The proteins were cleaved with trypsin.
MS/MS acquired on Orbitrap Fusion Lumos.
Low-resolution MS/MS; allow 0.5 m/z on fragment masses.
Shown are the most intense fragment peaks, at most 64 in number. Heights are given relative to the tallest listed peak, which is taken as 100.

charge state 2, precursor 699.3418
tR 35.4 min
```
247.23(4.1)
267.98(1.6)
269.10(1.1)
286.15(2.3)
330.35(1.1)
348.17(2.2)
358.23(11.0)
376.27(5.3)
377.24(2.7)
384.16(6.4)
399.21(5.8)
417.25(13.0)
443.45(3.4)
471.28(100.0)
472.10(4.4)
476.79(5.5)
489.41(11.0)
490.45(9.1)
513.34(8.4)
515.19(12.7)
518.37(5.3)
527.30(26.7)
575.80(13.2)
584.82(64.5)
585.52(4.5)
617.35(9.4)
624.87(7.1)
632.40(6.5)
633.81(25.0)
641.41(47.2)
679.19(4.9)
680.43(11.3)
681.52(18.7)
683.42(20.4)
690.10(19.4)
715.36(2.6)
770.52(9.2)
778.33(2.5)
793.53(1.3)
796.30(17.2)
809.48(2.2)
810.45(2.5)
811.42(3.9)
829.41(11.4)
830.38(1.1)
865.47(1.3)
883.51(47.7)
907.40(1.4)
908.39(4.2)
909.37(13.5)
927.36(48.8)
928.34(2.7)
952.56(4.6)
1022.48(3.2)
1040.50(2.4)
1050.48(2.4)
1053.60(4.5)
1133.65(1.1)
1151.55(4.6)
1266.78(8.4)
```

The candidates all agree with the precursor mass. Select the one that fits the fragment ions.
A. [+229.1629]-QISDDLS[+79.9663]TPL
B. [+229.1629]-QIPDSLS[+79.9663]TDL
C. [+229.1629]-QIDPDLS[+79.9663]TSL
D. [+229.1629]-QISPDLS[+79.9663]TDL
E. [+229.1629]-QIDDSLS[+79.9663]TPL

(B)

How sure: 98%
Marked peaks: 247.23: y2+ | 348.17: y3+ | 358.23: b1+ | 417.25: y4-H3PO4+ | 443.45: a2+ | 471.28: b2+ | 472.10: b2+ isotope | 515.19: y4+ | 584.82: b9-H3PO4++ | 617.35: y6-H3PO4+ | 683.42: b4+ | 715.36: y6+ | 770.52: b5+ | 829.41: y8-H3PO4+ | 865.47: b6-H2O+ | 883.51: b6+ | 909.37: y8-H2O+ | 927.36: y8+ | 928.34: y8+ isotope | 952.56: b7-H3PO4+ | 1040.50: y9+ | 1050.48: b7+ | 1053.60: b8-H3PO4+ | 1133.65: b8-H2O+ | 1151.55: b8+ | 1266.78: b9+